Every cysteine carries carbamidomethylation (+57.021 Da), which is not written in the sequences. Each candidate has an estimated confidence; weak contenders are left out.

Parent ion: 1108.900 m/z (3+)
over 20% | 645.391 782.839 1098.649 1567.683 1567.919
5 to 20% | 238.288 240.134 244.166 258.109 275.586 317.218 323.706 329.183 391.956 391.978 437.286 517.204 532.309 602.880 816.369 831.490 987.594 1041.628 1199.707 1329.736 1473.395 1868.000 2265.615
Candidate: TNLTEEELYEIEKQEFETGPLSVLTNAVK
P(correct): 0.90
Modified residues: none | Formula: C147H234N34O53 | Theoretical neutral mass: 3323.6660 Da | Matched intensity: 30% | Cleavages seen: 8 of 28 | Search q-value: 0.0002 | Source protein: Small nuclear ribonucleoprotein Sm D2 (G4VT90) | Position in protein: 10-38 | Observed mass: 3323.678 Da | Residues whose order the peaks leave open: T1-L3, T4-E17, P20-L21, S22-V23, T25-N26, A27-K29
Fragment matches: 1098.649 y11, 645.391 y6, 1041.628 y10, 831.490 y8, 532.309 y5, 1199.707 y12, 317.218 y3, 329.183 b3

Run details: In terms of species, the sample is from Schistosoma mansoni. Sample conditions: material: esophageal fragment; time: adult, 45 days after mouse infection. Peptides were produced with trypsin as the protease.